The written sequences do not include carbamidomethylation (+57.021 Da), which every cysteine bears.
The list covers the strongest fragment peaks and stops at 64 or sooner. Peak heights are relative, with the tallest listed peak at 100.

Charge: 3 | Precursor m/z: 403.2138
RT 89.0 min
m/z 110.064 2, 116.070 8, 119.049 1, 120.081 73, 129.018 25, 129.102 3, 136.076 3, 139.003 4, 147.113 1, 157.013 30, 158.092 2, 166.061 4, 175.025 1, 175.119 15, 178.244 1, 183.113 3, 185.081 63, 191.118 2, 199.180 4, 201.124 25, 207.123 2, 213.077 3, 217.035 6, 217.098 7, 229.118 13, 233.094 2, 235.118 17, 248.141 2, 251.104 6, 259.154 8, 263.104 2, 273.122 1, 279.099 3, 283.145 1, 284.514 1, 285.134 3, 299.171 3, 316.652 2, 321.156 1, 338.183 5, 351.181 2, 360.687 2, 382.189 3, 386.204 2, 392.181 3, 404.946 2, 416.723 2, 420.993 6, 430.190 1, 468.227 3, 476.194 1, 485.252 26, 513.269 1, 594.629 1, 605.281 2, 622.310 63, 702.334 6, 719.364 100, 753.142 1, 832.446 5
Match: FDLLPHFYR
Est. probability: 99%
Mods: none
Monoisotopic mass: 1206.6186 Da
Intensity explained: 63%
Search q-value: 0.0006
From protein: Uncharacterized protein (g.12387, A0A1B6H2H4)
Location: 39-47
Stretches of unproven order: F1-D2
Annotated peaks:
719.364,y5
120.081,Imm-F
622.310,y4
485.252,y3
201.124,internal DL-28
235.118,internal PH
175.119,y1
229.118,internal DL
702.334,y5-17
832.446,y6
338.183,y2
382.189,internal PHF
285.134,internal HF
136.076,Imm-Y
468.227,y3-17
207.123,internal PH-28
158.092,y1-17
605.281,y4-17
416.723,y6^2
263.104,b2
321.156,y2-17

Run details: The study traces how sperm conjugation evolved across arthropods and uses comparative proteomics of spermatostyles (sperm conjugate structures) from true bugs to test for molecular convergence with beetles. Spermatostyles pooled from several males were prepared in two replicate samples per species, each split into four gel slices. Experimental condition: organism: Cuerna striata; material: spermatostyles (pooled from several males); extract: SDS-PAGE gel slice, in-gel tryptic digest; fraction: gel slice 4. Proteolysis was carried out with trypsin. Spectra were acquired on Orbitrap Fusion Lumos.